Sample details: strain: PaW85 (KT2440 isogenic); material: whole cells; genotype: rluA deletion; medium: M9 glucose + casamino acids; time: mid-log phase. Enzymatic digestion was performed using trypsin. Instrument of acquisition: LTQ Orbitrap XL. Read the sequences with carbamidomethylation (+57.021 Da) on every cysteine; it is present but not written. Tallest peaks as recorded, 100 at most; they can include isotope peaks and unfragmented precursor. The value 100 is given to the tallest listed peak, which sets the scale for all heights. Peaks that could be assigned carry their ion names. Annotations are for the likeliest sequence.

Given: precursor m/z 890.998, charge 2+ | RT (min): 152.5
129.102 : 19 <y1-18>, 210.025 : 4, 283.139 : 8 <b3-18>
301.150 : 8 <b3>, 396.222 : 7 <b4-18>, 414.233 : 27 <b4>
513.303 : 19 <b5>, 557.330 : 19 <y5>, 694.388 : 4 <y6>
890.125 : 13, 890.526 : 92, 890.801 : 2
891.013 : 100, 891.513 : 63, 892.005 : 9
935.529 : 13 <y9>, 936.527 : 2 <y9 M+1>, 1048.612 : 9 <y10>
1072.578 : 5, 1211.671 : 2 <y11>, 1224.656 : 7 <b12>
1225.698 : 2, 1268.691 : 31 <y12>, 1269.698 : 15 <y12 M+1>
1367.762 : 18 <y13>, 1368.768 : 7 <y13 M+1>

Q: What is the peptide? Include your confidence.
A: DGKLVGYLGAIHPELAK, confident

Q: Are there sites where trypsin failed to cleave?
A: Uncut after K3; total 1.